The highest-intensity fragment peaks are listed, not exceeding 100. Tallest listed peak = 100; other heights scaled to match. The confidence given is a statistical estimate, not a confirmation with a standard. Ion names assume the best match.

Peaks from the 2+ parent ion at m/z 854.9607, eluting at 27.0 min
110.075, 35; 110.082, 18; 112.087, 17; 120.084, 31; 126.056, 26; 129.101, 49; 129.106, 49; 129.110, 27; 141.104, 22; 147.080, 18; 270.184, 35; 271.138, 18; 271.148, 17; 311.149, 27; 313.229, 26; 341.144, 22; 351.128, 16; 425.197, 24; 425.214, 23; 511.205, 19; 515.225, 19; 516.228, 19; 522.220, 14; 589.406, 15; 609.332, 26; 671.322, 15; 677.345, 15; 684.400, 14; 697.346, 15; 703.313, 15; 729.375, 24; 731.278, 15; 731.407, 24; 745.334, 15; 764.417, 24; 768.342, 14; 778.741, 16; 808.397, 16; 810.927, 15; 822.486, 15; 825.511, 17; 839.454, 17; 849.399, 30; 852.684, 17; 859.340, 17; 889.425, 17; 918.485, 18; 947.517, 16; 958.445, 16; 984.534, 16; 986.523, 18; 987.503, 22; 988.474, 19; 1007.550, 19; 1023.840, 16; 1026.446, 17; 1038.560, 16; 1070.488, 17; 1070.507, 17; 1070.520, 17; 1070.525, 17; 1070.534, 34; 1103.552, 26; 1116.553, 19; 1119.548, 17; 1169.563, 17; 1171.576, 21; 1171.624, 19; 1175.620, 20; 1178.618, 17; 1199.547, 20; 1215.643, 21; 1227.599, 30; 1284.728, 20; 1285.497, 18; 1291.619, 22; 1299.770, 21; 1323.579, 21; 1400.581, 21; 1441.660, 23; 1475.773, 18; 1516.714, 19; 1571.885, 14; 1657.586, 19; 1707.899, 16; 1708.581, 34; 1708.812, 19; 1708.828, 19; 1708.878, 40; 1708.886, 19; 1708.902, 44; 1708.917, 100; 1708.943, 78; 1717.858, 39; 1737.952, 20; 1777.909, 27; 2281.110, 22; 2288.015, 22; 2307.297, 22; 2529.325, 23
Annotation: 425.197 (y(3)+), 609.332 (y(5)+), 1070.520 (y(9)+), 1169.563 (y(10)+), 313.229 (b(3)+), 1171.624 (b(11)+), 1284.728 (b(12)+), 764.417 (b(14)++), 849.399 (y(7)-NH3+), 810.927 (y(14)-NH3++), 825.511 (b(8)-H2O+), 1708.917 (precursor+)
Suggested sequence: AKLLNVGFQEALKDY
Reliability: probable, 85%
Could also be: none found
Error: -7.4 ppm
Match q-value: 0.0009
Species: Homo sapiens
Order not shown by the fragments: A1-L3, L4-N5, G7-E10, K13-D14

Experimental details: The origin of the sample is Homo sapiens. Sample details: run type: fraction series; strain: IHW09084; material: HLA-homozygous B lymphoblastoid cells; medium: RPMI with 15% fetal bovine serum and sodium pyruvate; extract: HLA-DQ-bound peptides (SPVL3 antibody affinity eluate); fraction: RP-HPLC fraction 23. The peptides were analyzed without enzymatic digestion. Data acquired on TripleTOF 5600.